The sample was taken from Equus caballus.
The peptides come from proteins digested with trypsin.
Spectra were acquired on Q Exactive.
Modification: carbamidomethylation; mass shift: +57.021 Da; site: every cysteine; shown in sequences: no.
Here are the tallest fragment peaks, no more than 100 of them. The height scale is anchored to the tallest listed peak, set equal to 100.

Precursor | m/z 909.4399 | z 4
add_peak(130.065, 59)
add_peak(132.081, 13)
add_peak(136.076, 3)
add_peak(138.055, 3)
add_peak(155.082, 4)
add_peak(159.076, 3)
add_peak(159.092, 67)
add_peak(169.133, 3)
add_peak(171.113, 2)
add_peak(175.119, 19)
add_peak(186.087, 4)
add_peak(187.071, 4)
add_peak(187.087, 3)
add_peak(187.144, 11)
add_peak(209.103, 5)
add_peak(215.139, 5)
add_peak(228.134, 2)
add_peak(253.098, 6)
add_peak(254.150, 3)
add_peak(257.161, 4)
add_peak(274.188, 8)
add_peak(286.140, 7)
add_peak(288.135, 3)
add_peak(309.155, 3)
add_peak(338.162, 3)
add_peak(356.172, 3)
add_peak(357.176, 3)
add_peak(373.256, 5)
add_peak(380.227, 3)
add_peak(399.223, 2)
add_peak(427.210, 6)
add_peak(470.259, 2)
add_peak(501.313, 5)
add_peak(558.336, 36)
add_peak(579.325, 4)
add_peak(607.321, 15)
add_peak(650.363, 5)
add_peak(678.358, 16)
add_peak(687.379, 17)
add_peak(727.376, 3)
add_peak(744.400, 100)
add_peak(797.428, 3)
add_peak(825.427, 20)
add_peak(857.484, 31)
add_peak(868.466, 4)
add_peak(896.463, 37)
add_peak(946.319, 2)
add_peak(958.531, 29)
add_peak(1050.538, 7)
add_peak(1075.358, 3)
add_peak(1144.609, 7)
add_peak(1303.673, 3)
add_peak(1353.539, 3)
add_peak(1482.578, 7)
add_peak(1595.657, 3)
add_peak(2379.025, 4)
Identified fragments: 744.40 (y7), 159.09 (Imm-W), 896.46 (b9), 558.34 (y5), 857.48 (y8), 958.53 (y9), 825.43 (b8), 175.12 (y1), 687.38 (y6), 678.36 (b7), 607.32 (b6), 187.14 (int. TL-CO), 274.19 (y2), 286.14 (b3), 1144.61 (y10), 1050.54 (b11), 427.21 (int. AHAF), 209.10 (int. AH), 373.26 (y3), 215.14 (int. TL), 650.36 (a7), 501.31 (y4), 186.09 (int. GQ), 155.08 (int. PG), 187.07 (int. GE), 868.47 (a9), 257.16 (y2-NH3), 579.33 (a6), 288.14 (int. WT), 1303.67 (b14), 254.15 (int. PGV), 159.08 (int. GE-CO), 727.38 (y7-NH3), 797.43 (a8), 309.16 (int. PGPG), 357.18 (int. LGEG), 356.17 (int. HAF), 228.13 (int. QV), 399.22 (b4), 470.26 (b5), 171.11 (int. GL)
Likeliest peptide: DGLLAHAFAPGPGVGGDSHFDDDELWTLGEGQVVR
Conf.: 0.99
Modified residues: none | Theoretical neutral mass: 3633.7124 Da | Mass error: +5.0 ppm | Intensity explained: 82% | Bonds covered: 19 of 34 | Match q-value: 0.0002 | Residues whose order the peaks leave open: D1-L3, P10-G11, P12-V14, G15-L25